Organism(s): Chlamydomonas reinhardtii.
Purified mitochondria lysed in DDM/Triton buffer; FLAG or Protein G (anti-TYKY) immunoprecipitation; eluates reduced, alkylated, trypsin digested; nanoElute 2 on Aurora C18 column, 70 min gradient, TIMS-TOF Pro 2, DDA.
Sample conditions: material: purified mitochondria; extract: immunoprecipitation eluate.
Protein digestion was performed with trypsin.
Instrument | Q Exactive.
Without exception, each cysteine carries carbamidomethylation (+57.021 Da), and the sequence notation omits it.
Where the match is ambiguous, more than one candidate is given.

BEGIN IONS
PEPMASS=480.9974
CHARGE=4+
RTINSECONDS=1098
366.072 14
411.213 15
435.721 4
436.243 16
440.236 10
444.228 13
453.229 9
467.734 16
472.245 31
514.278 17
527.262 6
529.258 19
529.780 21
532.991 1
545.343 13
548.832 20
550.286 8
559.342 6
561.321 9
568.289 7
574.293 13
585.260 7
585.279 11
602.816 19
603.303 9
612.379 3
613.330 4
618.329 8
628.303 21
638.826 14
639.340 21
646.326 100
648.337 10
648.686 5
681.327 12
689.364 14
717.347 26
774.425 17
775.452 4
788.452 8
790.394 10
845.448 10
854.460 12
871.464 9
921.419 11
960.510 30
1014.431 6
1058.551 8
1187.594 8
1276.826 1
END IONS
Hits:
1) RTGETTAFGEPKPGPYGR: 90%
Modifications: none | Chemical formula: C84H129N25O27 | Theoretical neutral mass: 1919.9490 Da | Share of listed intensity explained: 36% | Bonds covered: 5 of 17 | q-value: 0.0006 | Residues the ladder does not order: R1-E4, F8-E10, K12-R18
Fragment matches: {"y_7": 774.425, "y_8": 871.464, "y_8^2": 436.243, "y_11^2": 602.816, "b_4": 444.228, "b_6": 646.326, "b_7": 717.347, "y_8-NH3": 854.460, "y_11-NH3": 1187.594, "b_5-H2O": 527.262, "b_6-H2O": 628.303}